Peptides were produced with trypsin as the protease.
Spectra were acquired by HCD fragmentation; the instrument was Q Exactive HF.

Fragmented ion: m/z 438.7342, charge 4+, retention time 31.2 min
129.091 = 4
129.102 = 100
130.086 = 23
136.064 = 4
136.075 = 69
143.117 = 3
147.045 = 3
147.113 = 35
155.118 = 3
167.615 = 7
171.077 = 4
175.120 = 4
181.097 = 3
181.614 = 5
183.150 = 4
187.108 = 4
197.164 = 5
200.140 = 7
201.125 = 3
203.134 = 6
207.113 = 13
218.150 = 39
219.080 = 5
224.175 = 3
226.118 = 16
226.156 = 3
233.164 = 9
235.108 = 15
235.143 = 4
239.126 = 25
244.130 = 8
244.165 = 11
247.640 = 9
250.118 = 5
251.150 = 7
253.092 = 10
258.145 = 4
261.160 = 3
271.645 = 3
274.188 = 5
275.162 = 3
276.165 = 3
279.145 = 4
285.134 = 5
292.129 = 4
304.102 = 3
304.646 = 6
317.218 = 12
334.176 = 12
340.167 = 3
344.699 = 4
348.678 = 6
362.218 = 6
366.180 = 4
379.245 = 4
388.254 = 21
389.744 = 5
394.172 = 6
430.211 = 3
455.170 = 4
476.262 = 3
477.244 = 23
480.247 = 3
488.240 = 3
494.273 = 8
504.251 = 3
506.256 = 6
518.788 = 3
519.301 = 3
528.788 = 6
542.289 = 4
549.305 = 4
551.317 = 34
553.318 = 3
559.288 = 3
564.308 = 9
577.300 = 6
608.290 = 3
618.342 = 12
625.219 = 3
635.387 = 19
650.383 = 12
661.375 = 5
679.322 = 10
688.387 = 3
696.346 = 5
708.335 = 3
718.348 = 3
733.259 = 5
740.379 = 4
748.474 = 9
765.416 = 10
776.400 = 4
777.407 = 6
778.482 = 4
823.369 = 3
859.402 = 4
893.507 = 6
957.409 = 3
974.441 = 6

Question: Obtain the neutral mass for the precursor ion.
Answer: Applying (m/z − 1.00728) × 4 yields 1750.908 Da.

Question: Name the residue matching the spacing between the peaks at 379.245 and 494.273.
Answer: The difference is 115.028, which corresponds to aspartate (D), residue mass 115.027.

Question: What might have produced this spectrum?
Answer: KIHDMAYDKVYAVAK (confidence 99%)

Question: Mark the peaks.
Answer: y_1-H2O at 129.102 | y_1-NH3 at 130.086 | imm(Y) at 136.075 | y_1 at 147.113 | b_3-NH3²⁺ at 181.614 | y_2-H2O at 200.140 | y_2-NH3 at 201.125 | internal AY-CO at 207.113 | y_2 at 218.150 | b_2-H2O at 224.175 | internal AY at 235.108 | b_4-NH3²⁺ at 239.126 | internal DK at 244.130 | b_4²⁺ at 247.640 | internal IH at 251.150 | internal HD at 253.092 | y_5²⁺ at 276.165 | b_5-NH3²⁺ at 304.646 | y_3 at 317.218 | internal VYA at 334.176 | b_6-NH3²⁺ at 340.167 | b_6²⁺ at 348.678 | b_3-NH3 at 362.218 | internal IHD at 366.180 | b_3 at 379.245 | y_4 at 388.254 | y_7²⁺ at 389.744 | b_7²⁺ at 430.211 | internal HDMA at 455.170 | b_4-H2O at 476.262 | b_4-NH3 at 477.244 | b_4 at 494.273 | y_13³⁺ at 504.251 | internal YDKV at 506.256 | y_9²⁺ at 528.788 | y_5 at 551.317 | y_10²⁺ at 564.308 | b_5-NH3 at 608.290 | y_6 at 650.383 | b_6-NH3 at 679.322 | b_6 at 696.346 | b_12²⁺ at 718.348 | y_7 at 778.482 | y_8 at 893.507 | b_8-NH3 at 957.409 | b_8 at 974.441